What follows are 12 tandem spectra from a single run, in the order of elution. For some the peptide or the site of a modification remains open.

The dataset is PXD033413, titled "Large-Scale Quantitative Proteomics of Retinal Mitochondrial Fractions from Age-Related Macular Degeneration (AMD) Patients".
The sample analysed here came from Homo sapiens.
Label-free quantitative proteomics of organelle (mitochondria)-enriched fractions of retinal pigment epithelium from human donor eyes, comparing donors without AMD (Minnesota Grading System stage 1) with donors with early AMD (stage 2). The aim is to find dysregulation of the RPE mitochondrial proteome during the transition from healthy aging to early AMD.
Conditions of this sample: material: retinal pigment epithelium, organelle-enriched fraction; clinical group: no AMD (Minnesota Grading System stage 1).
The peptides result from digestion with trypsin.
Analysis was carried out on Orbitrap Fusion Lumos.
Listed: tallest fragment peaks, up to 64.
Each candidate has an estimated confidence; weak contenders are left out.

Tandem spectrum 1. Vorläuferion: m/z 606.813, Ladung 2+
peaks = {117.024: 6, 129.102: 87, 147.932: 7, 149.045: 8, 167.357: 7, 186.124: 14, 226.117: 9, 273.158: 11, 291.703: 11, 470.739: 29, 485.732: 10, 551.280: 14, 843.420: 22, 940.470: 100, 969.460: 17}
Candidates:
1) GKSPYDPRHR - 90%
Formula: C52H81N19O15; Protein match: Semaphorin-3B (SEMA3B, Q13214); Order not shown by the fragments: G1-K2, Y5-R10
Peak labels: 186.124 = b(2), 273.158 = b(3), 470.739 = y(7)^2, 843.420 = y(6), 940.470 = y(7)

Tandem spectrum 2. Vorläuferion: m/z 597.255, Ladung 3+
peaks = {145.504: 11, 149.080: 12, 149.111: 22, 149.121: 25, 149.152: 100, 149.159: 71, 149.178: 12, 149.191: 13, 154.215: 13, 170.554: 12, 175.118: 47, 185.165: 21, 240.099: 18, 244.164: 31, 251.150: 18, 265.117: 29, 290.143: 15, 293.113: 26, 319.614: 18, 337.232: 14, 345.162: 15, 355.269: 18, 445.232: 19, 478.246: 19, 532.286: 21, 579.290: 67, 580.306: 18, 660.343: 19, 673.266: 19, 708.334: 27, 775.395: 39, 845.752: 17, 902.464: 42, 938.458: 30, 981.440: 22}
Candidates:
1) LHGHPGC[+57.0215]C[+57.0215]YETAMTR - 90%
Formula: C73H112N24O23S3; Protein match: Peroxisomal carnitine O-octanoyltransferase (CROT, Q9UKG9); Order not shown by the fragments: L1-H2, G3-H4, P5-Y9, A12-T14
Peak labels: 175.118 = y(1), 251.150 = b(2), 445.232 = b(4), 478.246 = y(4), 579.290 = y(5), 673.266 = y(11)^2, 708.334 = y(6)

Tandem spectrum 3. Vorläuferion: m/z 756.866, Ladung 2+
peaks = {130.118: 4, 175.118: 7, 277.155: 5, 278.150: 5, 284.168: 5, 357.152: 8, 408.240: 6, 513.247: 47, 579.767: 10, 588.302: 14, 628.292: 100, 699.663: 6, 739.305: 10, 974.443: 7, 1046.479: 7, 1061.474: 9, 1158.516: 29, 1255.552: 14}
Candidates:
1) SGLPPSEEQPTSQR - 90%
Formula: C62H101N19O25; Protein match: Endoplasmic reticulum transmembrane helix translocase (ATP13A1, Q9HD20); Order not shown by the fragments: S1-L3, E7-Q9, P10-Q13
Peak labels: 175.118 = y(1), 579.767 = y(10)^2, 588.302 = y(5), 628.292 = y(11)^2, 974.443 = y(8), 1061.474 = y(9), 1158.516 = y(10)

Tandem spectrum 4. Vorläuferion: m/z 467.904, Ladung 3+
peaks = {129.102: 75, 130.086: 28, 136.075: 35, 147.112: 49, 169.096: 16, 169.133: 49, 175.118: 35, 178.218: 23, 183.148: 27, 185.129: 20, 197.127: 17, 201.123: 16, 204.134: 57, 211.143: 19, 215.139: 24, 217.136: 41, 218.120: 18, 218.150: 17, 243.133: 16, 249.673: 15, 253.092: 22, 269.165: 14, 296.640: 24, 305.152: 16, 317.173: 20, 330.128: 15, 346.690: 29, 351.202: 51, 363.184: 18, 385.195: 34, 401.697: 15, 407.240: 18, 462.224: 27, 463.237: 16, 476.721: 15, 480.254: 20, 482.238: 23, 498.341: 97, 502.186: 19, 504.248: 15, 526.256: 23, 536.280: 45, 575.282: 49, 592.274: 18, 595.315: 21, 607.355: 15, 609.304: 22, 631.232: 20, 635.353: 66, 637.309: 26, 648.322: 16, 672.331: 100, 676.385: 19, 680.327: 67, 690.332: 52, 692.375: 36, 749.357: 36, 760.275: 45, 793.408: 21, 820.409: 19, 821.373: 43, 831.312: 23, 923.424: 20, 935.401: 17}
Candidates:
1) KVDHELDDVFGK - 99%
Formula: C62H96N16O21; Protein match: Cytochrome P450 4V2 (CYP4V2, Q6ZWL3); Order not shown by the fragments: V2-H4
Peak labels: 129.102 = y(1)-H2O, 130.086 = y(1)-NH3, 147.112 = y(1), 204.134 = y(2), 211.143 = b(2)-NH3, 296.640 = b(5)-NH3^2, 305.152 = b(5)^2, 330.128 = DDV internal, 351.202 = y(3), 462.224 = parent-NH3^3, 463.237 = b(4)-NH3, 476.721 = b(8)^2, 480.254 = b(4), 526.256 = b(9)^2, 592.274 = b(5)-NH3, 609.304 = b(5), 637.309 = y(11)^2, 680.327 = y(6), 793.408 = y(7), 935.401 = b(8)-NH3
Further peaks fit a co-eluting peptide: DRDDEEAAPLLR (3+, m/z 467.23): 175.118 = y(1), 498.341 = y(4), 502.186 = b(4), 631.232 = b(5), 760.275 = b(6), 831.312 = b(7)

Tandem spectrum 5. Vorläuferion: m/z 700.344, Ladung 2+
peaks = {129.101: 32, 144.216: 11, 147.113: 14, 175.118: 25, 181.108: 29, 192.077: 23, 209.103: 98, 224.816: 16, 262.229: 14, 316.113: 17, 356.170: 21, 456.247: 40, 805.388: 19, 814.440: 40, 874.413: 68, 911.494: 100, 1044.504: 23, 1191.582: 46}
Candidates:
1) AHFGLPSVEAEDK - 90%
Formula: C62H94N16O21; Protein match: AP-1 complex subunit mu-1 (AP1M1, Q9BXS5); Order not shown by the fragments: A1-H2, G4-L5, P6-D12
Peak labels: 129.101 = y(1)-H2O, 147.113 = y(1), 181.108 = a(2), 209.103 = b(2), 316.113 = AED internal, 356.170 = b(3), 874.413 = y(8), 1191.582 = y(11)

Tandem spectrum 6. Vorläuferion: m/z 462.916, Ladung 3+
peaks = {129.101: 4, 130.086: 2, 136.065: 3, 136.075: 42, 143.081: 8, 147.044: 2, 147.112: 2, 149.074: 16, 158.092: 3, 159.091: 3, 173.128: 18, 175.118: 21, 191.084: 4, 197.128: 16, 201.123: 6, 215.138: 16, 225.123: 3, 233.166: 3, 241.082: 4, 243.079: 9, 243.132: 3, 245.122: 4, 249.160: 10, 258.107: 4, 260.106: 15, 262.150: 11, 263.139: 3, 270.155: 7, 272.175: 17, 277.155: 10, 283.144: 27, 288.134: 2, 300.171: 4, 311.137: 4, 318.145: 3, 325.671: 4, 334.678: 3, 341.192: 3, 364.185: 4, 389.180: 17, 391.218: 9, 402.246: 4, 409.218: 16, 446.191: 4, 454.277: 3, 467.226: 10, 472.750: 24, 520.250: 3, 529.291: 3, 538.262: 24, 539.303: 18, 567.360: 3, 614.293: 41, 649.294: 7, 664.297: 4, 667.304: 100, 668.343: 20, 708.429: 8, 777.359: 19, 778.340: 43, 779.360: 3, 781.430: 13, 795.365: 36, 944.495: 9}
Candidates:
1) ELSLYLEHQVR - 99%
Formula: C62H99N17O19; Protein match: Phospholipase ABHD3 (ABHD3, Q8WU67); Order not shown by the fragments: E1-L2, Q9-V10
Peak labels: 136.075 = Imm-Y, 158.092 = y(1)-NH3, 175.118 = y(1), 215.138 = a(2), 225.123 = b(2)-H2O, 243.132 = b(2), 270.155 = y(4)^2, 325.671 = y(5)-H2O^2, 334.678 = y(5)^2, 364.185 = SLY internal, 391.218 = y(6)^2, 402.246 = y(3), 472.750 = y(7)^2, 529.291 = y(8)^2, 539.303 = y(4), 668.343 = y(5), 781.430 = y(6), 944.495 = y(7)

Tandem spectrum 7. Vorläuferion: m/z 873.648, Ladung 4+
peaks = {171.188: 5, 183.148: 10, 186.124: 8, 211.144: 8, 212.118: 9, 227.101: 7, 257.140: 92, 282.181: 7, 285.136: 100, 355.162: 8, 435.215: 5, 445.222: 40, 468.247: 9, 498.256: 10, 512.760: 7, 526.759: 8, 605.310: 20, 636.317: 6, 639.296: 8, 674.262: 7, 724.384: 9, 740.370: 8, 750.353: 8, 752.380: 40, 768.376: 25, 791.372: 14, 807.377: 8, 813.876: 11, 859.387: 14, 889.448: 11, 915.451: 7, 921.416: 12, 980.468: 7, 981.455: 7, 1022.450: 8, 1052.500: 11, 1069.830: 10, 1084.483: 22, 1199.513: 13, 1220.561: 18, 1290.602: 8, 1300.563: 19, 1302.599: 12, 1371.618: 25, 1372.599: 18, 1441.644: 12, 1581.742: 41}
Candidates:
1) HFPEAGIHYPDSTTGDGKPLATDYNGNC[+57.0215]SLEK - 90%
Formula: C151H223N41O53S; Protein match: NADH dehydrogenase [ubiquinone] 1 alpha subcomplex subunit 10, mitochondrial (NDUFA10, O95299); Order not shown by the fragments: H1-F2, P3-G6, P10-K18, P19-A21, C28-K32
Peak labels: 186.124 = GK internal, 211.144 = PL internal, 257.140 = a(2), 285.136 = b(2), 355.162 = PEAG internal, 445.222 = b(8)^2, 468.247 = PEAGI internal, 526.759 = b(9)^2, 605.310 = PEAGIH internal, 636.317 = y(5), 639.296 = b(6), 724.384 = a(7), 750.353 = y(6), 752.380 = b(7), 791.372 = y(14)^2, 807.377 = y(7), 889.448 = b(8), 921.416 = y(8), 1052.500 = b(9), 1069.830 = y(30)^3, 1084.483 = y(9), 1199.513 = y(10), 1220.561 = y(23)^2, 1300.563 = y(11), 1371.618 = b(26)^2, 1581.742 = y(14)

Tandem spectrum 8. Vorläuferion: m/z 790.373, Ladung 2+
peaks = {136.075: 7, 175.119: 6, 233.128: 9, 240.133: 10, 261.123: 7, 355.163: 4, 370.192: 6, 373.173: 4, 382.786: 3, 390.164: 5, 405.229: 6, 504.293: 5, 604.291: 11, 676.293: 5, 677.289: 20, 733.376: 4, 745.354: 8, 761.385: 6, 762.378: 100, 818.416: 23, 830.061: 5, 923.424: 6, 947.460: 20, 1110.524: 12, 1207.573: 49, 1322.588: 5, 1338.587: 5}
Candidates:
1) GSLDPYEGQEVMVR - 99%
Formula: C67H106N18O24S; Protein match: Platelet-activating factor acetylhydrolase 2, cytoplasmic (PAFAH2, Q99487); Order not shown by the fragments: G1-L3, Q9-E10, M12-V13
Peak labels: 136.075 = Imm-Y, 175.119 = y(1), 233.128 = PY-CO internal, 240.133 = b(3)-H2O, 261.123 = PY internal, 355.163 = b(4)-H2O, 373.173 = b(4), 390.164 = PYE internal, 405.229 = y(3), 504.293 = y(4), 604.291 = y(10)^2, 761.385 = y(6), 818.416 = y(7), 947.460 = y(8), 1110.524 = y(9), 1207.573 = y(10), 1322.588 = y(11)

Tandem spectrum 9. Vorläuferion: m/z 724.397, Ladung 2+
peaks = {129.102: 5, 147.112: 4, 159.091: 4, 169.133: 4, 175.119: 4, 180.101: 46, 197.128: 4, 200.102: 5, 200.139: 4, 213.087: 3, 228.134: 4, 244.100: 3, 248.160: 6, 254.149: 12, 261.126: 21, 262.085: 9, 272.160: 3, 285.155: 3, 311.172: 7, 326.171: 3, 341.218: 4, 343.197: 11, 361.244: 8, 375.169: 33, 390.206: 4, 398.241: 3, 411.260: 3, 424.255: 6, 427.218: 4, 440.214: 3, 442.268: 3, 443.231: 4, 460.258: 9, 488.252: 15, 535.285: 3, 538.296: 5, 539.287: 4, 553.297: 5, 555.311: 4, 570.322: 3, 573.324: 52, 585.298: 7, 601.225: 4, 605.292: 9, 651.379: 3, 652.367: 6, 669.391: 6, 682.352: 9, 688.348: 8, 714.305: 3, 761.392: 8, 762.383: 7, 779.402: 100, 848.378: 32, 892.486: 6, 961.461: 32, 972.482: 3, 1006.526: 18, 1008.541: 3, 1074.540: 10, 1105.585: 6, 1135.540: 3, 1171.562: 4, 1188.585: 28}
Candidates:
1) GTLAVNIPPPPTDR - 99%
Formula: C64H106N18O20; Protein match: Testis-expressed protein 2 (TEX2, Q8IWB9); Order not shown by the fragments: G1-L3, P10-D13
Peak labels: 175.119 = y(1), 254.149 = b(3)-H2O, 272.160 = b(3), 285.155 = AVN internal, 343.197 = b(4), 390.206 = y(7)^2, 398.241 = LAVN internal, 424.255 = b(5)-H2O, 442.268 = b(5), 538.296 = b(6)-H2O, 539.287 = b(6)-NH3, 553.297 = y(10)^2, 585.298 = y(5), 605.292 = PPPPTD internal, 651.379 = b(7)-H2O, 652.367 = b(7)-NH3, 669.391 = b(7), 682.352 = y(6), 761.392 = y(7)-H2O, 762.383 = y(7)-NH3, 779.402 = y(7), 892.486 = y(8), 1006.526 = y(9)
Further peaks fit a co-eluting peptide: IM[+15.9949]NLIC[+57.0215]DPDLTK (2+, m/z 724.86): 147.112 = y(1), 248.160 = y(2), 261.126 = b(2), 361.244 = y(3), 375.169 = b(3), 488.252 = b(4), 573.324 = y(5), 688.348 = y(6), 848.378 = y(7), 961.461 = y(8), 1188.585 = y(10)

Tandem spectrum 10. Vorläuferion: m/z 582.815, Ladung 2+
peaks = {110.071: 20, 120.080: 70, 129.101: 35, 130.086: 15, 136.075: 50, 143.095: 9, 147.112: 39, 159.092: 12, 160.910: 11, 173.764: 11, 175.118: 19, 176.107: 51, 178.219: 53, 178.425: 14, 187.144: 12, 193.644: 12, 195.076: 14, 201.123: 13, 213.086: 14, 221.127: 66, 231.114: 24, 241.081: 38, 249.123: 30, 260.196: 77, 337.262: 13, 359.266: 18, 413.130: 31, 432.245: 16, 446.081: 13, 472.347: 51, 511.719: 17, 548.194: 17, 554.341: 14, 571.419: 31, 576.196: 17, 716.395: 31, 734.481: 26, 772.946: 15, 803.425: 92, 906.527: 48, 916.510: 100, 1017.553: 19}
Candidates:
1) FTLSANVGDLK - 99%
Formula: C52H85N13O17; Protein match: Vacuolar protein sorting-associated protein 16 homolog (VPS16, Q9H269); Order not shown by the fragments: A5-V7, G8-D9
Peak labels: 120.080 = Imm-F, 129.101 = y(1)-H2O, 130.086 = y(1)-NH3, 147.112 = y(1), 201.123 = LS internal, 221.127 = a(2), 231.114 = b(2)-H2O, 249.123 = b(2), 260.196 = y(2), 432.245 = y(4), 716.395 = y(7), 803.425 = y(8), 916.510 = y(9), 1017.553 = y(10)
Further peaks fit a co-eluting peptide: EEGDYVLVLK (2+, m/z 582.81): 359.266 = y(3), 472.347 = y(4), 571.419 = y(5), 734.481 = y(6), 906.527 = y(8)

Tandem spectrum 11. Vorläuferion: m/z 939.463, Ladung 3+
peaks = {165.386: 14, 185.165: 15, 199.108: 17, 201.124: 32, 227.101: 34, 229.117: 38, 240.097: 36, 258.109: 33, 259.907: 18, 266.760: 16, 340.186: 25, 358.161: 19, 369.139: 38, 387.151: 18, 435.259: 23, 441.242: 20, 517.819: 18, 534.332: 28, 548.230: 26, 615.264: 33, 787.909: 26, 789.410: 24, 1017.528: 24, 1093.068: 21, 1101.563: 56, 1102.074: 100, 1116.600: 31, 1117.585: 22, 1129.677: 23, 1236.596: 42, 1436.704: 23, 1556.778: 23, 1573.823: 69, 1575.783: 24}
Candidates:
1) VEEQEPELTSTPNFVVEVIKNDDGK - 90%
Formula: C122H194N30O46; Protein match: Complement component 1 Q subcomponent-binding protein, mitochondrial (C1QBP, Q07021); Order not shown by the fragments: V1-E2, Q4-E5, P6-T11, P12-V15, E17-V18, I19-K20, N21-K25
Peak labels: 201.124 = a(2), 229.117 = b(2), 340.186 = PEL internal, 358.161 = b(3), 369.139 = EEQ-H2O internal, 387.151 = EEQ internal, 548.230 = y(5), 615.264 = b(5), 789.410 = y(7), 1017.528 = y(9), 1093.068 = y(20)-NH3^2, 1101.563 = y(20)^2, 1102.074 = y(20)^2+i, 1116.600 = y(10), 1556.778 = y(14)-NH3, 1573.823 = y(14)

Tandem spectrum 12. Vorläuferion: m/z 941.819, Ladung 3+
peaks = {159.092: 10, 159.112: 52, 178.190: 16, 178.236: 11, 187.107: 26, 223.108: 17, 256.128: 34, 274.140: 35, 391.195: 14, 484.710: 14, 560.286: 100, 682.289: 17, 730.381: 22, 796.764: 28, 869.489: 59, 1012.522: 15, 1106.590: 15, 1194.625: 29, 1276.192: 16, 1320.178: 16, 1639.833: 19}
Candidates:
1) SVSYPSLLSHITSSLMNHPVIPMANK - 60%
Peak labels: 159.112 = a(2), 187.107 = b(2), 256.128 = b(3)-H2O, 274.140 = b(3), 560.286 = y(5), 730.381 = b(14)^2, 869.489 = y(8), 1639.833 = y(15)